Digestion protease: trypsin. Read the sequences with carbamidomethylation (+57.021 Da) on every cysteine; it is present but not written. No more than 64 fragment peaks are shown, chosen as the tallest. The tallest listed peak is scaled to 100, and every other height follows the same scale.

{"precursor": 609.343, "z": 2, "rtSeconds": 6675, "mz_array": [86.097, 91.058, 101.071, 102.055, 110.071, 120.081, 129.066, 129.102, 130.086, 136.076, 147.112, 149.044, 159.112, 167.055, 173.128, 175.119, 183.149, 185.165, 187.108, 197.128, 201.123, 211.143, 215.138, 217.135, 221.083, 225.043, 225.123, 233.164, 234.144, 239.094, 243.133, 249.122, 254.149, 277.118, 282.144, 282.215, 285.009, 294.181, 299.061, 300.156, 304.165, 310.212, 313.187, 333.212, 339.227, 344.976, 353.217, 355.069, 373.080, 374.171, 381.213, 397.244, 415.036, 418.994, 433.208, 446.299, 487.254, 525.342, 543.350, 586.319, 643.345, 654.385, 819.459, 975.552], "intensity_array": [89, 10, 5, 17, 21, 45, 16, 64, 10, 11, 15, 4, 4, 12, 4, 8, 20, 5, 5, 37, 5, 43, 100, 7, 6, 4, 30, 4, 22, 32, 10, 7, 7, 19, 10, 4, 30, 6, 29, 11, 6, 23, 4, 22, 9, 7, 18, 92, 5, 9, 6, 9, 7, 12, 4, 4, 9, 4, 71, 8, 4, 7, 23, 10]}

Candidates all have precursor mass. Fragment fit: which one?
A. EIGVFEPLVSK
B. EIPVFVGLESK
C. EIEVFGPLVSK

A = EIGVFEPLVSK. Series b and y, matched ions: 9 for A, 5 for B and 7 for C.

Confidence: 99%
Assignments: {"147.112": "y1+", "234.144": "y2+", "333.212": "y3+", "446.299": "y4+", "543.350": "y5+", "819.459": "y7+", "975.552": "y9+", "243.133": "b2+", "300.156": "b3+", "129.102": "y1-H2O+", "130.086": "y1-NH3+", "525.342": "y5-H2O+", "654.385": "y6-H2O+", "225.123": "b2-H2O+", "282.144": "b3-H2O+", "381.213": "b4-H2O+", "102.055": "a1+", "215.138": "a2+", "159.112": "internal VS-CO", "183.149": "internal PL-CO", "187.108": "internal VS", "211.143": "internal PL", "249.122": "internal FE-CO", "277.118": "internal FE", "304.165": "internal GVF", "310.212": "internal PLV", "374.171": "internal FEP", "397.244": "internal PLVS", "433.208": "internal GVFE", "487.254": "internal FEPL", "86.097": "immonium L/I", "120.081": "immonium F"}